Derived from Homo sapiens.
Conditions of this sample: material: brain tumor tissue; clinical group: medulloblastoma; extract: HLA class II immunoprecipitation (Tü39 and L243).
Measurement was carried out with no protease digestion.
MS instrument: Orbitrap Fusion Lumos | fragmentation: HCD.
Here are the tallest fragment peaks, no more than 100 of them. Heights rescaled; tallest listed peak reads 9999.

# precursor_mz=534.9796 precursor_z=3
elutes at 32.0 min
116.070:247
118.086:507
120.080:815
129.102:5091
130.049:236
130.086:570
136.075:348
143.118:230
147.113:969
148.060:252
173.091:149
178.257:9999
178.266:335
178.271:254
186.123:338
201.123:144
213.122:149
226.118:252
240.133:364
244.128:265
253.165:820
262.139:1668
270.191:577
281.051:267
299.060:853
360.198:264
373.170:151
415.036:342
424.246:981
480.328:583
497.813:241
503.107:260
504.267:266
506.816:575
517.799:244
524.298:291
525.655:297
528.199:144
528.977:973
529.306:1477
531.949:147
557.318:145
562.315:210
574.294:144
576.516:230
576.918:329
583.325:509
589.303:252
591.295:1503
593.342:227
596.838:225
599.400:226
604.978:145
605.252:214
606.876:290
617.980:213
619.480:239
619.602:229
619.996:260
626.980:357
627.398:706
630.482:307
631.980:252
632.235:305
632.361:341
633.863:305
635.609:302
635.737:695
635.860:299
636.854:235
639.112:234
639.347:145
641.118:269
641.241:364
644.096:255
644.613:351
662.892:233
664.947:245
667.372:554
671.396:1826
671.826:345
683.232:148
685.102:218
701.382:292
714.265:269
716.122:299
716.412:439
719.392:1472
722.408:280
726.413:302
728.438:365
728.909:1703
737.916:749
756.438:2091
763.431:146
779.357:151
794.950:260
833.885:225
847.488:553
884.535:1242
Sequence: LRPLFEKKSLEDK
ID confidence: high
Chemical formula: C73H123N19O21; Theoretical neutral mass: 1601.9141 Da; Error: +1.8 ppm; Bond coverage: 10 of 12; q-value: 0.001; Measured neutral mass: 1601.917 Da
Ion assignments: 120.080 -> F immonium; 129.102 -> y1-18; 130.086 -> y1-17; 147.113 -> y1; 201.123 -> int. SL; 244.128 -> y2-18; 253.165 -> b2-17; 262.139 -> y2; 270.191 -> b2; 360.198 -> y6(2+); 373.170 -> y3-18; 424.246 -> y7(2+); 480.328 -> b4; 497.813 -> b8-18(2+); 504.267 -> y4; 506.816 -> b8(2+); 528.977 -> precursor-18(3+); 529.306 -> precursor-17(3+); 591.295 -> y5; 599.400 -> a5; 606.876 -> b10(2+); 627.398 -> b5; 667.372 -> y11(2+); 671.396 -> b11(2+); 701.382 -> y6-18; 719.392 -> y6; 728.438 -> a6; 728.909 -> b12(2+); 756.438 -> b6; 847.488 -> y7; 884.535 -> b7